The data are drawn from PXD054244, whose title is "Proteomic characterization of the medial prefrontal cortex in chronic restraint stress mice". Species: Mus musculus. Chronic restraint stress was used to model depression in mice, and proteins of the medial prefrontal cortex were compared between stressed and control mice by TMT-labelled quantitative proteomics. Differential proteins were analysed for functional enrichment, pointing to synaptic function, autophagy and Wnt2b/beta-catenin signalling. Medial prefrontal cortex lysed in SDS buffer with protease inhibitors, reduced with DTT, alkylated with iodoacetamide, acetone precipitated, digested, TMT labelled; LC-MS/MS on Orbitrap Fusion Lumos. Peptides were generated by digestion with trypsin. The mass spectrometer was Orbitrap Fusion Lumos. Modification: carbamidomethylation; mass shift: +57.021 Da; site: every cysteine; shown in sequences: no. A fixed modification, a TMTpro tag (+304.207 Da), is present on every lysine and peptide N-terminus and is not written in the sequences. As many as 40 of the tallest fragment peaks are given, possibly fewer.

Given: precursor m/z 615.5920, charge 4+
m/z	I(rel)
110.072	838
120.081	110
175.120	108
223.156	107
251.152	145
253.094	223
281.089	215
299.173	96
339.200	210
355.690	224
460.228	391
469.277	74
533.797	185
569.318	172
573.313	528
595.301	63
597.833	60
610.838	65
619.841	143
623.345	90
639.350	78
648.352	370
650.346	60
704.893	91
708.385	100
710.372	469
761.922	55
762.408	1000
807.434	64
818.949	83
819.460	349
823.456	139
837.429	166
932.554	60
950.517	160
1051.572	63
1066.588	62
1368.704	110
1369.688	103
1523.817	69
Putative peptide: RTDFLEATGLDLLHLGNNR
Estimated probability: 99%
Precursor mass error: +5.5 ppm
Bonds covered: 13 of 18
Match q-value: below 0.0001
Protein: SLIT and NTRK-like protein 5 (Slitrk5, Q810B7)
Position in protein: 426-444
Species: Mus musculus
Observed mass: 2458.339 Da
Order not fixed by the main ion series: R1-D3, F4-L5, G16-N18
Matched peaks: 110.072: Imm-H | 120.081: Imm-F | 175.120: y1 | 223.156: internal LH-CO | 251.152: internal LH | 339.200: b3^2 | 355.690: y6^2 | 460.228: y4 | 469.277: b5^2 | 533.797: b6^2 | 569.318: b7^2 | 573.313: y5 | 610.838: b8-H2O^2 | 619.841: b8^2 | 639.350: b9-H2O^2 | 648.352: b9^2 | 704.893: b10^2 | 710.372: y6 | 762.408: b11^2 | 807.434: b4-NH3 | 818.949: b12^2 | 823.456: y7 | 1051.572: y9 | 1066.588: b6 | 1523.817: b11